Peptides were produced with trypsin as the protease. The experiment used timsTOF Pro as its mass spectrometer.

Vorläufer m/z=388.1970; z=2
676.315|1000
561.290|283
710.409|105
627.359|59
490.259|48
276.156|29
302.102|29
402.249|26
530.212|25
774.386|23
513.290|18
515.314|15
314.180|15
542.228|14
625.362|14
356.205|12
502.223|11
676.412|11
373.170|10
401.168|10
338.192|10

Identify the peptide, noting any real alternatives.
#1 VDADVEK (99%)

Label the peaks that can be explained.
276.156: y2, 302.102: DAD internal, 373.170: a4, 401.168: b4, 561.290: y5, 676.315: y6